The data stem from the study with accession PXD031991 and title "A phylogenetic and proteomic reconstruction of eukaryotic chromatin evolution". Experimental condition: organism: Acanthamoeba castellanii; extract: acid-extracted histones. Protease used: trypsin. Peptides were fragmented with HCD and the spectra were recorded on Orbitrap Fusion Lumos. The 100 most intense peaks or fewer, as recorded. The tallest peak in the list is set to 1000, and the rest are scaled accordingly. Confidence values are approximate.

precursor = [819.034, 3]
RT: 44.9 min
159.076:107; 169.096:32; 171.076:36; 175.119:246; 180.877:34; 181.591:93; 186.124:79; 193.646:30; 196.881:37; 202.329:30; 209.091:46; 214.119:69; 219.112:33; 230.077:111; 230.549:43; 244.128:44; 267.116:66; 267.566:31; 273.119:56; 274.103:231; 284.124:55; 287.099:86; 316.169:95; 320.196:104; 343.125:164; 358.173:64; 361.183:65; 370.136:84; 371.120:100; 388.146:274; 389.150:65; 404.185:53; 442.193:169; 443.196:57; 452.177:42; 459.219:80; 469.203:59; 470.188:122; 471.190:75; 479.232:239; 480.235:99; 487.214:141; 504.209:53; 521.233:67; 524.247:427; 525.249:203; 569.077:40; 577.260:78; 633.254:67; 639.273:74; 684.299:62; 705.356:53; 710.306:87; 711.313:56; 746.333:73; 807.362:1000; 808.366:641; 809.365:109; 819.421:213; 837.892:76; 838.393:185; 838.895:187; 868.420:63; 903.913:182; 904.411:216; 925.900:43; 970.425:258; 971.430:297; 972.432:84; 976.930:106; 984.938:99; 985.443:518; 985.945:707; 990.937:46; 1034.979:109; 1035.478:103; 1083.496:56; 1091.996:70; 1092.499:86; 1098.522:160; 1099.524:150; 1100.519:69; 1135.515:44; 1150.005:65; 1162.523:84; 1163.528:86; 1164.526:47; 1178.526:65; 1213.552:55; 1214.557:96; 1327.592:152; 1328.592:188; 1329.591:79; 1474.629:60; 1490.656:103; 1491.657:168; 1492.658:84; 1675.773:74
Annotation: 175.119 is y1 +R, 361.183 is y3 +AD, 524.247 is y4 +Y, 639.273 is y5 +D, 710.306 is y6 +A, 807.362 is y7 +P, 404.185 is y7 2+, 970.425 is y8 +Y, 1098.522 is y9 +K, 1213.552 is y10 +D, 1327.592 is y11 +N, 1490.656 is y12 +Y, 837.892 is y13 2+ +K[Propionyl], 984.938 is y15 2+ +YM, 159.076 is b2 +TG, 274.103 is b3 +D, 388.146 is b4 +N, 487.214 is b5 +V, 273.119 is y2-NH3, 370.136 is b4-H2O, 371.120 is b4-NH3, 469.203 is b5-H2O, 470.188 is b5-NH3, 633.254 is b6-NH3, 459.219 is a5, 169.096 is int(PA), 186.124 is int(NV-CO), 214.119 is int(NV), 230.077 is int(DN), 244.128 is int(DK), 284.124 is int(PAD), 287.099 is int(GDN), 316.169 is int(MK[Propionyl]), 358.173 is int(NDK), 479.232 is int(YMK[Propionyl]), 521.233 is int(YNDK), 577.260 is int(K[Propionyl]YND), 389.150 is b4 13C, 471.190 is b5-NH3 13C, 480.235 is int(YMK[Propionyl]) 13C, 525.249 is y4 13C, 711.313 is y6 13C, 808.366 is y7 13C, 809.365 is y7 13C2, 971.430 is y8 13C, 972.432 is y8 13C2, 1099.524 is y9 13C, 1100.519 is y9 13C2, 1328.592 is y11 13C, 1329.591 is y11 13C2, 1491.657 is y12 13C, 1492.658 is y12 13C2
Plausible peptides:
#1 TGDNVYMK[Propionyl]YNDKYPADYADR (fairly high)
Mods: propionylation on K8 | Molecular formula: C108H155N27O37S | Calculated monoisotopic mass: 2454.0798 Da | Matched intensity: 61% | Backbone bonds with an ion: 16 of 19 | From protein: Uncharacterized protein (NVIE_016740, A0A060HS03) | Order not fixed by the main ion series: T1-G2, Y6-M7, A18-D19